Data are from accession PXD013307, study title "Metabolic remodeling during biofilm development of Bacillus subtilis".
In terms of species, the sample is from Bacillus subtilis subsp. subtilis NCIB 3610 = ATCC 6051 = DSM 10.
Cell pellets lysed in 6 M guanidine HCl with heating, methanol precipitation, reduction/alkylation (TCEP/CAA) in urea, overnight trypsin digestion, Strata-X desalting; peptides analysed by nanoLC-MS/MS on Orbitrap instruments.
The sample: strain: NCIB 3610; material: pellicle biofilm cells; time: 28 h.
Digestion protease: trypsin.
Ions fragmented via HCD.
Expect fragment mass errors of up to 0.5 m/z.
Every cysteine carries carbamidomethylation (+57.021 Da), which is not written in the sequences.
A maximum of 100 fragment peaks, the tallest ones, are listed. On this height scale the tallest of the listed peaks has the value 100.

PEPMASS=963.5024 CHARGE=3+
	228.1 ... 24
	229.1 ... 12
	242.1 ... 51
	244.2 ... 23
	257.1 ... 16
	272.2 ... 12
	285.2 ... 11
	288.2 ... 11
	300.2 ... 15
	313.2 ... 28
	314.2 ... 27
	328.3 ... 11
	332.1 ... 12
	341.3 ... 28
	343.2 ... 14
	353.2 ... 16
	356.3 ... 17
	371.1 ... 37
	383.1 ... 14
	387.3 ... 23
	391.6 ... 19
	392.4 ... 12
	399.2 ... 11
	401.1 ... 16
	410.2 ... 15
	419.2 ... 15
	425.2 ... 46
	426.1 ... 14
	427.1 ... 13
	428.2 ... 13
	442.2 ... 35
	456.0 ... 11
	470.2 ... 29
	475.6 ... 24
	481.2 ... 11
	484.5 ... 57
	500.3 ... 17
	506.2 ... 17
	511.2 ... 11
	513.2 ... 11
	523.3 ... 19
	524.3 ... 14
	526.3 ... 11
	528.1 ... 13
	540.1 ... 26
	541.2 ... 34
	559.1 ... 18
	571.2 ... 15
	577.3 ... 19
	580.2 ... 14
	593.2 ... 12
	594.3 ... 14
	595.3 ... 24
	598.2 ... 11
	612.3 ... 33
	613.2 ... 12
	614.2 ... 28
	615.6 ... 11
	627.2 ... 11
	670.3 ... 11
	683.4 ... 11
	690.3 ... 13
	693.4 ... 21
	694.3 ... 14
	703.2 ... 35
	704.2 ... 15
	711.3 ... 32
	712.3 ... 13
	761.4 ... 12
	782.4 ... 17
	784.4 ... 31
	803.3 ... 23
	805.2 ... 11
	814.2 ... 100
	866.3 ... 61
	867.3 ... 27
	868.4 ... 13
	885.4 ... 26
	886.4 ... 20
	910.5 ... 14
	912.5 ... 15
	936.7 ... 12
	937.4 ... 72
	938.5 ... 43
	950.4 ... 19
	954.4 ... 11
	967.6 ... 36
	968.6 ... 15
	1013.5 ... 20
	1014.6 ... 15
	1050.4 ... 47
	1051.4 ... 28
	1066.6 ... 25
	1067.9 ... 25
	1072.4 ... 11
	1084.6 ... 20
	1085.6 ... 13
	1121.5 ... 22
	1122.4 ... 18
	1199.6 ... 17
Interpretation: QVISLAVAQGVPVPSFSSALAYYDSYR - very high
Modifications: none
Calculated monoisotopic mass: 2887.4756 Da
Precursor mass error: +3.4 ppm
Bond coverage: 18 of 26
Protein: 6-phosphogluconate dehydrogenase, NADP(+)-dependent, decarboxylating (gndA, P80859)
Location: 407-433
Organism: Bacillus subtilis
Order not shown by the fragments: Q1-V2, P12-V13, P14-S18, S25-R27
Peak annotations:
mz,ion
425.2,y3
540.1,y4
703.2,y5
866.3,y6
937.4,y7
1050.4,y8
1121.5,y9
814.2,y14²⁺
228.1,b2
341.3,b3
428.2,b4
541.2,b5
612.3,b6
711.3,b7
782.4,b8
910.5,b9
967.6,b10
1066.6,b11
410.2,b4-H2O
594.3,b6-H2O
693.4,b7-H2O
313.2,a3
523.3,b5-H2O or y4-NH3
426.1,y3 isotope
613.2,b6 isotope
704.2,y5 isotope
712.3,b7 isotope
867.3,y6 isotope
938.5,y7 isotope
968.6,b10 isotope
1051.4,y8 isotope
1122.4,y9 isotope